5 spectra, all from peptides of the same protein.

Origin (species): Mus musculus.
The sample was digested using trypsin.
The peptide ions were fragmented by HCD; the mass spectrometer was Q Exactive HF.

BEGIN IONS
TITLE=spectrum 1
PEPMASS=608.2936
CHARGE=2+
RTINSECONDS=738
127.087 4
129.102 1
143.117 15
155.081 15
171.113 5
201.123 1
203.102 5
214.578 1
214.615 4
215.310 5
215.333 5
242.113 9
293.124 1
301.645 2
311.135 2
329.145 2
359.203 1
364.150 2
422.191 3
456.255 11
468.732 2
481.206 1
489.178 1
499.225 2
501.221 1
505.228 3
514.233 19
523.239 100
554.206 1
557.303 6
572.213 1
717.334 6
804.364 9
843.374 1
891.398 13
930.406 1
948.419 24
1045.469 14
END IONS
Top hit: AVPGSSC[Carbamidomethyl]TPRPS [0.99]
Annotated peaks: y(10)++ (523.239) | y(9) (948.419) | y(10)-H2O++ (514.233) | a(2) (143.117) | int PG (155.081) | y(10) (1045.469) | y(8) (891.398) | y(4) (456.255) | y(7) (804.364) | int PGS (242.113) | y(6) (717.334) | y(5) (557.303) | b(2) (171.113) | y(2) (203.102) | int PG-CO (127.087) | int PGSS (329.145) | int PGSSC[Carbamidomethyl] (489.178) | y(9)-H2O (930.406) | y(3) (359.203)

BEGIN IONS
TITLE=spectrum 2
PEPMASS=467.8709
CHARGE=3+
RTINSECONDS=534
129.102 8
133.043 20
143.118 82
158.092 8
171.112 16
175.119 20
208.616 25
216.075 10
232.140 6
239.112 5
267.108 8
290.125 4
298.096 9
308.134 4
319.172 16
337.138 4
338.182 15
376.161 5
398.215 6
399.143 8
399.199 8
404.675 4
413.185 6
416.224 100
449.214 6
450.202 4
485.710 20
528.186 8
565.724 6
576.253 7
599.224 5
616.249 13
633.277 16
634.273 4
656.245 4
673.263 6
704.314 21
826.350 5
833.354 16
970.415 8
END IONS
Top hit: GLTC[Carbamidomethyl]HEAGC[Carbamidomethyl]PSGR [0.99]
Annotated peaks: y(4) (416.224) | a(2) (143.118) | y(4)++ (208.616) | y(7) (704.314) | imm. C(cam) (133.043) | y(1) (175.119) | y(9)++ (485.710) | b(2) (171.112) | y(8) (833.354) | y(6) (633.277) | y(3) (319.172) | y(11)++ (616.249) | int C[Carbamidomethyl]H (298.096) | y(1)-NH3 (158.092) | y(9) (970.415) | int HE (267.108) | y(4)-NH3 (399.199) | int TC[Carbamidomethyl]H (399.143) | int TC[Carbamidomethyl]HE (528.186) | y(5) (576.253) | y(4)-H2O (398.215) | y(10)++ (565.724) | y(2) (232.140) | b(7)-H2O++ (376.161) | b(8) (826.350) | int HE-CO (239.112) | y(6)-H2O++ (308.134) | b(8)-H2O++ (404.675)

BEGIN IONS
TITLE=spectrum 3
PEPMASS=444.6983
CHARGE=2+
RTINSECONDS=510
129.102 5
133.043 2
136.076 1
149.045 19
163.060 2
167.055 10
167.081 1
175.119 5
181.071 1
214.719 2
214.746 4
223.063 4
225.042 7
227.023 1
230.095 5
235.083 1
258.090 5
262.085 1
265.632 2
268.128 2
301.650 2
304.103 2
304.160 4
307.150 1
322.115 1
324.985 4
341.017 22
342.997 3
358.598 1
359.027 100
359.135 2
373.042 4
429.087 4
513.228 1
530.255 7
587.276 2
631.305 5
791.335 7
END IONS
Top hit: PC[Carbamidomethyl]TPEER [0.98]
Annotated peaks: y(6) (791.335) | y(4) (530.255) | y(5) (631.305) | y(1) (175.119) | b(2) (258.090) | a(2) (230.095) | y(2) (304.160) | imm. C(cam) (133.043) | b(3) (359.135) | y(4)++ (265.632) | y(5)-H2O++ (307.150) | y(4)-NH3 (513.228)

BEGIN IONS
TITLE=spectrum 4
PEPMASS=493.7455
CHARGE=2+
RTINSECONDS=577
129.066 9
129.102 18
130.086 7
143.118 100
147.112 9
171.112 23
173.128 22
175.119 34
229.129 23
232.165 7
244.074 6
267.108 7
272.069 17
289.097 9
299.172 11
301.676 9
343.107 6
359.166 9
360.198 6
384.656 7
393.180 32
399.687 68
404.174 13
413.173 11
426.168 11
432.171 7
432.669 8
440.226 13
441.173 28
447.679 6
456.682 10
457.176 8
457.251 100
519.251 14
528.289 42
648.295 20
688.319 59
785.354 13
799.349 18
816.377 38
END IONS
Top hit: GIQC[Carbamidomethyl]APGQR [0.99]
Annotated peaks: a(2) (143.118) | y(4) (457.251) | y(6) (688.319) | y(5) (528.289) | y(7) (816.377) | y(1) (175.119) | b(2) (171.112) | y(4)++ (229.129) | y(7)-NH3 (799.349) | y(4)-NH3 (440.226) | b(3) (299.172) | int QC[Carbamidomethyl] (289.097) | y(3) (360.198)

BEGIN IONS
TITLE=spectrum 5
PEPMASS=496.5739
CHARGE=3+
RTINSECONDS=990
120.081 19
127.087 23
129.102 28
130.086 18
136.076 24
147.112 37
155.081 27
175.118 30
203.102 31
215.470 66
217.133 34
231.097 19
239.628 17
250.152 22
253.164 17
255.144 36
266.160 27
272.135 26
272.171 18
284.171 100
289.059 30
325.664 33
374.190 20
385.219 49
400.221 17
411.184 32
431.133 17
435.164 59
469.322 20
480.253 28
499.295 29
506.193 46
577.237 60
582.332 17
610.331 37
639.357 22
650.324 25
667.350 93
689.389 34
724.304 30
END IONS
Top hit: IRDPQGPFAAC[Trioxidation]HK [0.90]
Annotated peaks: y(2) (284.171) | b(6) (667.350) | y(5) (577.237) | y(3) (435.164) | b(3) (385.219) | y(4) (506.193) | b(5) (610.331) | y(1) (147.112) | b(6)-NH3++ (325.664) | y(7)++ (411.184) | int C[Trioxidation]H (289.059) | y(6) (724.304) | y(1)-H2O (129.102) | y(2)-H2O (266.160) | int GP (155.081) | int RD (272.135) | b(6)-NH3 (650.324) | b(2)-NH3++ (127.087) | a(6) (639.357) | b(7)-NH3++ (374.190) | imm. F (120.081) | y(1)-NH3 (130.086) | int AAC[Trioxidation]H (431.133) | b(2)-NH3 (253.164) | a(5) (582.332)

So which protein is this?
Mucin-2 (Fcgbpl1, E9PVG8).